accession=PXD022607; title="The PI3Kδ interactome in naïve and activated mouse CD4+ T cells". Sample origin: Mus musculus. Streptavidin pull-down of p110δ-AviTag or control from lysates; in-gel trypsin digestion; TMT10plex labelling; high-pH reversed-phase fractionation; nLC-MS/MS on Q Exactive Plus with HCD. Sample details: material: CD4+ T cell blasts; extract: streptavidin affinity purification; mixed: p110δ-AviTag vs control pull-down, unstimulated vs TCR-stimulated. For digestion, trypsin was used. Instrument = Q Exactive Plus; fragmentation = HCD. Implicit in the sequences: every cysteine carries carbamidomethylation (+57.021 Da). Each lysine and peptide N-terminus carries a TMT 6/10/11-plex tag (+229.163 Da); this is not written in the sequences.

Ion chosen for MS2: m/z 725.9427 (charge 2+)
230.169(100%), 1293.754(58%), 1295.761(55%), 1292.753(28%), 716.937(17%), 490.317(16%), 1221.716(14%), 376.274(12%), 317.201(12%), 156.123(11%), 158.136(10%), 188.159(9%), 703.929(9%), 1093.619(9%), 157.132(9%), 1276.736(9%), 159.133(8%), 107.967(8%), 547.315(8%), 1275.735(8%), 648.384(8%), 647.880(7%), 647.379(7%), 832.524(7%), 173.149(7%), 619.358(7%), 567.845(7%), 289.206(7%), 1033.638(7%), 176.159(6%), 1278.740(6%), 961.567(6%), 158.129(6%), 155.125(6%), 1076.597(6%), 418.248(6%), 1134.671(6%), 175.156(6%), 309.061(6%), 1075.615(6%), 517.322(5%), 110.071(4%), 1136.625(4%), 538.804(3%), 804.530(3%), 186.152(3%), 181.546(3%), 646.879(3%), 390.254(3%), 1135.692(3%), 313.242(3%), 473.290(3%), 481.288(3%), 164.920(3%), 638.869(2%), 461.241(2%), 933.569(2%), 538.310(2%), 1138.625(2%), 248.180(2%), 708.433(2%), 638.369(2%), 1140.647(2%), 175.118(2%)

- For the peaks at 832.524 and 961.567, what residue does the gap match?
  A gap of 129.043 fits glutamate (E), residue mass 129.043.

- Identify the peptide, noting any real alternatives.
  STGKENK
Estimated probability: 98%
Other contenders: none close

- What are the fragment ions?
  230.169 -> intact tag, 716.937 -> prec-H2O^2, 490.317 -> y2, 376.274 -> y1, 317.201 -> b1, 832.524 -> b4, 619.358 -> y3, 567.845 -> y6^2, 289.206 -> a1, 1033.638 -> y5, 961.567 -> b5, 418.248 -> b2, 1075.615 -> b6, 517.322 -> y5^2, 804.530 -> a4, 390.254 -> a2, 473.290 -> y2-NH3, 481.288 -> b5^2, 933.569 -> a5, 538.310 -> b6^2

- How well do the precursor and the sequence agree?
  Error in ppm: -3.5 (calculated m/z 725.9453).

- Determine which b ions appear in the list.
  b1, b2, b4, b5 and b6.